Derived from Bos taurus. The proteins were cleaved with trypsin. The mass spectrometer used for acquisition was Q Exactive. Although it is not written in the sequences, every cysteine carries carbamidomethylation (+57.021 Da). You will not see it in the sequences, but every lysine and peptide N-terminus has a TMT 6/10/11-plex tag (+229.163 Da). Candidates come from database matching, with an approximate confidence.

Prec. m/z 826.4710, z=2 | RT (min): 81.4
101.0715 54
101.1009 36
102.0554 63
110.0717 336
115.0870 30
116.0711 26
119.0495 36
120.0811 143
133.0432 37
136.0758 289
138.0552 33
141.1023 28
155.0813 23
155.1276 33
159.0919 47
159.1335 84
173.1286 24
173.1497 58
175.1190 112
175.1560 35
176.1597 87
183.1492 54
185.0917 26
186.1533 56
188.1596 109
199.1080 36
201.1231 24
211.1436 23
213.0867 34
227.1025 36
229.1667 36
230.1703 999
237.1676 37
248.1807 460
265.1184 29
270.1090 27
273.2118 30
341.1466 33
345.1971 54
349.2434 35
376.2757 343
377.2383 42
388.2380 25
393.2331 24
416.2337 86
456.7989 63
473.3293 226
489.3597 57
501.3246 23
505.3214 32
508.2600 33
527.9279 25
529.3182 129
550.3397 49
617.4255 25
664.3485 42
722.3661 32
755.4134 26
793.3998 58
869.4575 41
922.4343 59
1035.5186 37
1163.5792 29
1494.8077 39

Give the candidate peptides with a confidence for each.
FSAEEELQIK (prob. 99%)

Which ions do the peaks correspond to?
230.17 intact tag; 376.28 y1; 120.08 Imm-F; 102.06 Imm-E; 922.43 b6; 793.40 b5; 489.36 y2; 101.07 Imm-Q; 664.35 b4; 377.24 b1; 1035.52 b7; 349.24 a1; 1163.58 b8

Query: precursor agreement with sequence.
The mass error is +2.4 ppm, as the calculated m/z is 826.4690.